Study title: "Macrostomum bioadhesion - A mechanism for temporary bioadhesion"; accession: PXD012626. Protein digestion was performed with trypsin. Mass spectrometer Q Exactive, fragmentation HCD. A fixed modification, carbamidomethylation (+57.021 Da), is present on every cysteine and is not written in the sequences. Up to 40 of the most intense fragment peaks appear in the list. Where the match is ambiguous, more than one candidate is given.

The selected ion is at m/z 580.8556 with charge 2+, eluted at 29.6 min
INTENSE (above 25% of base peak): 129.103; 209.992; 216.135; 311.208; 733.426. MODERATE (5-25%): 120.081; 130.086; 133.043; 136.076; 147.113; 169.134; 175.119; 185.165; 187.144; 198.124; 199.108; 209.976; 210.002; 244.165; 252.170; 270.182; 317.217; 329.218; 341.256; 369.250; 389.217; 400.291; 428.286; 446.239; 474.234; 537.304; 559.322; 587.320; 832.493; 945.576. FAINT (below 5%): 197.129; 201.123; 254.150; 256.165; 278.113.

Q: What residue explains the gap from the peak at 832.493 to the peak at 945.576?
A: Gap of 113.083 observed, consistent with residue mass 113.084 for leucine or isoleucine (L/I).

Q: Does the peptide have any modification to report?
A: No, nothing to report.

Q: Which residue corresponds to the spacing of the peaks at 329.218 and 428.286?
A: The gap equals 99.068 and corresponds to valine (V), which has a residue mass of 99.068.

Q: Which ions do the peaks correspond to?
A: 147.113 = y1, 317.217 = y3, 537.304 = y5, 733.426 = y7, 832.493 = y8, 945.576 = y9, 216.135 = b2, 329.218 = b3, 428.286 = b4, 129.103 = y1-18, 130.086 = y1-17, 198.124 = b2-18, 199.108 = b2-17, 311.208 = b3-18, 400.291 = a4, 169.134 = internal VP-28, 197.129 = internal VP, 254.150 = internal PVG, 278.113 = internal GYG, 341.256 = internal KLV, 474.234 = internal PVGYG, 587.320 = internal PVGYGI, 136.076 = imm. Y

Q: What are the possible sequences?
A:
1. SKLVPVGYGIK	99%

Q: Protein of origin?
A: Elongation factor 1-beta (A0A1I8H1D8), residues 163 to 173 (not unique: other genes encoding it, 8).

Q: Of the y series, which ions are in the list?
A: y1, y3, y5, y7, y8 and y9.